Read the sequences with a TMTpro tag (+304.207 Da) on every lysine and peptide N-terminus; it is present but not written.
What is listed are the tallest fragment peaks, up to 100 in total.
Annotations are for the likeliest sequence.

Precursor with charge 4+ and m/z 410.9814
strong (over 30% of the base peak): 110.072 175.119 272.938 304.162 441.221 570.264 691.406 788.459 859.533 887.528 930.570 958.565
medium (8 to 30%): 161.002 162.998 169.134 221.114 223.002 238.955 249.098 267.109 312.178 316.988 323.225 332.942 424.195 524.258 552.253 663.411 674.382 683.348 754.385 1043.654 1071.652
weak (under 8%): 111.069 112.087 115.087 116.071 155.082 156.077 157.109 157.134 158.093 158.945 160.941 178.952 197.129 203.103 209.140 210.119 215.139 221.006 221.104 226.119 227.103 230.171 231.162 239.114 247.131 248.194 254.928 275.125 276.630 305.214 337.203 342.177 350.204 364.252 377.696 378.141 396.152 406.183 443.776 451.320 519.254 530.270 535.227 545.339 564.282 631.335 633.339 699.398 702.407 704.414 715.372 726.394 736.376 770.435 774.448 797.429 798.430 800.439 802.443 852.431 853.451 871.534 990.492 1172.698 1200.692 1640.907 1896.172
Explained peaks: 110.072 imm(H) | 112.087 imm(R-NH3) | 157.109 y1-H2O | 158.093 y1-NH3 | 169.134 internal-PV-CO | 175.119 y1 | 197.129 internal-PV | 221.114 y3^2+ | 227.103 internal-EP | 231.162 b1^2+ | 239.114 internal-EH-CO | 249.098 internal-EH-H2O | 267.109 internal-EH | 276.630 y4-H2O^2+ | 304.162 y2 | 305.214 whole tag | 337.203 b3-H2O^2+ | 342.177 y5^2+ | 377.696 y6^2+ | 378.141 internal-EHE-H2O | 396.152 internal-EHE | 424.195 y3-NH3 | 441.221 y3 | 545.339 b2-NH3 | 552.253 y4-H2O | 570.264 y4 | 663.411 a3 | 674.382 b3-NH3 | 683.348 y5 | 691.406 b3 | 736.376 y6-H2O | 754.385 y6 | 788.459 b4 | 853.451 y7 | 859.533 a5 | 887.528 b5 | 930.570 a6 | 958.565 b6 | 1043.654 a7 | 1071.652 b7 | 1172.698 a8 | 1200.692 b8 | 1640.907 p
Plausible peptides:
1. RTEPVALEHER (near certain, 99%)
Modified residues: only the fixed ones | Monoisotopic mass: 1639.8967 Da | Share of listed intensity explained: 73% | Source protein: Lysophosphatidylserine lipase ABHD12 (ABHD12, Q8N2K0) | Position in protein: 4-14 | Species: Homo sapiens | Observed mass: 1639.896 Da

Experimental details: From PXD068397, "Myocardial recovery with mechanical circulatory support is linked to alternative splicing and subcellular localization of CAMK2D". The sample analysed here came from Homo sapiens. The protease here was trypsin. Instrument for these spectra: Q Exactive HF-X. Fragment peaks have been charge-reduced to 1+ wherever their charge could be determined.